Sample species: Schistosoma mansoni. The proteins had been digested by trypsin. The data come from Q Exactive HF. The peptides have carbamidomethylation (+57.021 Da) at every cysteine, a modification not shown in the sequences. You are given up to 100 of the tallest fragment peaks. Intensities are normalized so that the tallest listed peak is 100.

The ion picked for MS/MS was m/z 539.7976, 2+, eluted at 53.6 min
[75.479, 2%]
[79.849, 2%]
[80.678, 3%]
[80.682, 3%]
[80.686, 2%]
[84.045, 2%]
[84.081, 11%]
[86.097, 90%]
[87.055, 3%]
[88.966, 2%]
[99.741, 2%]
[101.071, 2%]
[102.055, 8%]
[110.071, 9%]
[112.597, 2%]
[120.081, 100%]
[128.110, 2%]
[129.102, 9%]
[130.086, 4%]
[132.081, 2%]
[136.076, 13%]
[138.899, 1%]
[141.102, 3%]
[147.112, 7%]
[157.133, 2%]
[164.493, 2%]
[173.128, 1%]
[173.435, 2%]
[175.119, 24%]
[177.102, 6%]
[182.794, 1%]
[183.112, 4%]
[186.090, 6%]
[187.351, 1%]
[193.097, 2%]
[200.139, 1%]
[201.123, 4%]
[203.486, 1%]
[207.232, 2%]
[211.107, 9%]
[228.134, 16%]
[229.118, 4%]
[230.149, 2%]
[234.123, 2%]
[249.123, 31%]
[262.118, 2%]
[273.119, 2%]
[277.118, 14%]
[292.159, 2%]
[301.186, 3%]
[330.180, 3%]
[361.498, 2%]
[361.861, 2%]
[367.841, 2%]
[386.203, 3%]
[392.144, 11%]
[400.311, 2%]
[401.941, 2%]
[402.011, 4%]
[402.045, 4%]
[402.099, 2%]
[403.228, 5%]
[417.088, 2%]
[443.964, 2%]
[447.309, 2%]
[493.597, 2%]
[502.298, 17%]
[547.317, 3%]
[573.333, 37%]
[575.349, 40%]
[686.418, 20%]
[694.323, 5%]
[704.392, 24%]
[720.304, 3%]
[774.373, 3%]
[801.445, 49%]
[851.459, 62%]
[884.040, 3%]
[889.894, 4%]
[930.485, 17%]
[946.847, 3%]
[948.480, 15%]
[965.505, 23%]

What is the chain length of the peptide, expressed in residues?
9 residues long.

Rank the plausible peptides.
INFESSILR (confident, 98%)

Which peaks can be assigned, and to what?
120.081 = imm. F | 86.097 = imm. L/I | 851.459 = y7 | 575.349 = y5 | 704.392 = y6 | 175.119 = y1 | 965.505 = y8 | 228.134 = b2 | 948.480 = y8-NH3 | 211.107 = b2-NH3 | 102.055 = imm. E | 183.112 = int(SI-H2O) | 201.123 = int(SI) | 87.055 = imm. N | 234.123 = int(NF-CO) | 84.045 = imm. E-H2O | 262.118 = int(NF) | 173.128 = int(SI-CO) | 200.139 = a2
Probable second peptide in the scan: FEDLAVLDR (2+), giving 277.118 = b2 | 392.144 = b3 | 403.228 = y3 | 502.298 = y4 | 573.333 = y5 | 686.418 = y6 | 801.445 = y7 | 930.485 = y8